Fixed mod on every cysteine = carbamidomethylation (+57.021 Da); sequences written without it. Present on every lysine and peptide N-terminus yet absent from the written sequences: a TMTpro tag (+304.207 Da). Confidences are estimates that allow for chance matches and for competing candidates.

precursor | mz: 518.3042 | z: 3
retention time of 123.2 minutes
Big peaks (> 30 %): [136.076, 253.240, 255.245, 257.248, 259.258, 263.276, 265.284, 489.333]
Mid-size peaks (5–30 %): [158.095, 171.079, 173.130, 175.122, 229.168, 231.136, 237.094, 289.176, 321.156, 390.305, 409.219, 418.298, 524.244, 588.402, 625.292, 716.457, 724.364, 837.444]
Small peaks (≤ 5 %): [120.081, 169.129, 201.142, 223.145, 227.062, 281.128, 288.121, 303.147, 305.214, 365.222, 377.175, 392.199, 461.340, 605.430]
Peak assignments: 175.12 [y(1) +R], 409.22 [y(3) +AY], 524.24 [y(4) +D], 625.29 [y(5) +T], 724.36 [y(6) +V], 837.44 [y(7) +I], 418.30 [b(1) +I], 489.33 [b(2) +A], 588.40 [b(3) +V], 716.46 [b(4) +Q], 158.10 [y(1)-17], 321.16 [y(2)-17], 390.31 [a(1)], 461.34 [a(2)], 136.08 [Imm-Y], 305.21 [cleaved tag]
Candidates:
- IAVQIVTDAYR (firm)
Chemical formula: C64[13C]7H118N16[15N]2O20
Mass error: -2.4 ppm
Intensity explained: 46%
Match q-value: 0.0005
Neutral mass: 1551.891 Da
Order not fixed by the main ion series: A9-Y10

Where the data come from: Organism of origin: Cricetulus griseus. Sample conditions: run type: fraction series; strain: CHO-K1 GS; material: cells; extract: tryptic peptides, high pH reversed-phase fraction; fraction: fraction 3. Peptides were produced with trypsin as the protease. Instrument | timsTOF Pro.